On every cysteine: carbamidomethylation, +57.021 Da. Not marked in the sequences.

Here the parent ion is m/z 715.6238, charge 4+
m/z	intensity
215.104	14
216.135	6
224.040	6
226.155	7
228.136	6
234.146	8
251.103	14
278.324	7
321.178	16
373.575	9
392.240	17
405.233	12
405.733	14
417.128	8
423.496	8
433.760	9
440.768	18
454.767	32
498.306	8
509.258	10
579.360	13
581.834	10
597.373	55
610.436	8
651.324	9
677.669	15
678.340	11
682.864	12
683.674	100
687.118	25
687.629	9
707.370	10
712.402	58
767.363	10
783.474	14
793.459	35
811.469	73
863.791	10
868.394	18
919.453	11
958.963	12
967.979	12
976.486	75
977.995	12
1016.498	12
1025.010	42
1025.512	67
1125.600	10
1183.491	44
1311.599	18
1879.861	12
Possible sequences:
1. DVGPKSKVPPSTQVKKGEETEETSSSK | 0.90
Formula: C120H203N33O47
Theoretical neutral mass: 2858.4509 Da
Matched intensity: 59%
Neutral mass: 2858.466 Da
Order not shown by the fragments: D1-V2, G3-K7, P10-K15, K16-E19, T20-E22, T23-S24, S26-K27
Fragment matches:
234.146	y2
321.178	y3
509.258	y5
868.394	y8
1311.599	y12
976.486	y18 2+
651.324	y18 3+
1025.010	y19 2+
683.674	y19 3+
215.104	b2
712.402	b7
811.469	b8
454.767	b9 2+
216.135	y2-H2O
1016.498	y19-NH3 2+
793.459	b8-H2O
783.474	a8
226.155	internal PK
228.136	internal QV
1025.512	y19 2+ isotope

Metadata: The sample under study is from Homo sapiens. Experimental condition: method: Asp-N digestion; ptm analysed: acetylation. Fragmentation used: HCD.